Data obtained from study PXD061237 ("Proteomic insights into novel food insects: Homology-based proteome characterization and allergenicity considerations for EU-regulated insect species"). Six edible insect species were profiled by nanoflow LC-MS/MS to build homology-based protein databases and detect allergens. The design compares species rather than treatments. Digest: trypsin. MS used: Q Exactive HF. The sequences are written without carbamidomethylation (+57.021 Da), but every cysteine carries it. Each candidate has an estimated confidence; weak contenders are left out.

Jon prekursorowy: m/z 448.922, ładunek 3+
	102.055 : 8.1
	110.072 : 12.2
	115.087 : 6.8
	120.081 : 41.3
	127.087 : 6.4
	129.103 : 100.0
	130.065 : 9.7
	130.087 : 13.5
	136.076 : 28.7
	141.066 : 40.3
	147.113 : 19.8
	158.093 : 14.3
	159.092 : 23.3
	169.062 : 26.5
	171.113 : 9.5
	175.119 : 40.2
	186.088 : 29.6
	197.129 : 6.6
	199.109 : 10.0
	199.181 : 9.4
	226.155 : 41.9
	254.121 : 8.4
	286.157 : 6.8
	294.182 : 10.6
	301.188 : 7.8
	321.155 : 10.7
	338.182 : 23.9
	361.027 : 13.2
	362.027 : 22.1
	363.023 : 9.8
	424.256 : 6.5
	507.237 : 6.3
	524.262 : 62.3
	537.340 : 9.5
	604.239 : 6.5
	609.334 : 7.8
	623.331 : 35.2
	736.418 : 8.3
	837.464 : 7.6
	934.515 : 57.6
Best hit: ANPKPTIVWYR
Match probability: 0.99
Modifications: none
Molecular formula: C64H97N17O15
Calculated mass: 1343.7350 Da
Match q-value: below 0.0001
From protein: non-specific serine/threonine protein kinase (GEV33_009698, A0A8J6LAL0)
Measured neutral mass: 1343.744 Da
Residues whose order the peaks leave open: A1-N2, P3-K4
Labelled peaks: immonium Y (136.076), a2 (158.093), immonium W (159.092), b2-NH3 (169.062), int(PT-CO) (171.113), y1 (175.119), b2 (186.088), int(PT) (199.109), int(PK) (226.155), y3-NH3 2+ (254.121), int(VW) (286.157), y2-NH3 (321.155), y2 (338.182), int(PKPT) (424.256), y3-NH3 (507.237), y3 (524.262), int(PKPTI) (537.340), b6 (609.334), y4 (623.331), y5 (736.418), y6 (837.464), y7 (934.515)